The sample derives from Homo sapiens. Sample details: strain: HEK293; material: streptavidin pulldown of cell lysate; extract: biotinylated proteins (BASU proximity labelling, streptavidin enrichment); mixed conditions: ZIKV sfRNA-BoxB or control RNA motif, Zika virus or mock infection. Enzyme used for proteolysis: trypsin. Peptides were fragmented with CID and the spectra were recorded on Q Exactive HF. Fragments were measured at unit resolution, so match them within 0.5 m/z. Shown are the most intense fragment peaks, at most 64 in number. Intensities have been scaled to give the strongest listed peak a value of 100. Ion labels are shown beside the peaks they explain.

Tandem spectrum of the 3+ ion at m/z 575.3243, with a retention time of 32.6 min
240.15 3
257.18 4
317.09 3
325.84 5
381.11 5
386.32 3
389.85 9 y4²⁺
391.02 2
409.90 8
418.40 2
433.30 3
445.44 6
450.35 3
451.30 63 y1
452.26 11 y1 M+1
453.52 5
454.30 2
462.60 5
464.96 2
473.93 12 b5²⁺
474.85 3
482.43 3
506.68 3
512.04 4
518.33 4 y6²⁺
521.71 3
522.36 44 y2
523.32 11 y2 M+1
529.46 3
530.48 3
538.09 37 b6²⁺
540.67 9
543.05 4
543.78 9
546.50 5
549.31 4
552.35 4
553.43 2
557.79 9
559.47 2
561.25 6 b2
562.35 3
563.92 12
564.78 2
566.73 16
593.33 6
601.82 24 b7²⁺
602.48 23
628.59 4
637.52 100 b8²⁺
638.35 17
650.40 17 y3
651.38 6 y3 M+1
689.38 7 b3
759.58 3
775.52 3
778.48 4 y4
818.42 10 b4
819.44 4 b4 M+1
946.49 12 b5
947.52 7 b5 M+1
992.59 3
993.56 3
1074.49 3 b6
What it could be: {"(+304.21)-QQQEQQQAK(+304.21)": "very strong, 99%"}
Modifications: a TMTpro tag on the N-terminus and a TMTpro tag on K9; Molecular formula: C60[13C]14H124N18[15N]4O24; Calculated mass: 1722.9510 Da; Precursor mass error: +0.0 ppm; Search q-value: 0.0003; Source protein: RIB43A-like with coiled-coils protein 1 (RIBC1, Q8N443); Location: 167-175; Observed mass: 1722.951 Da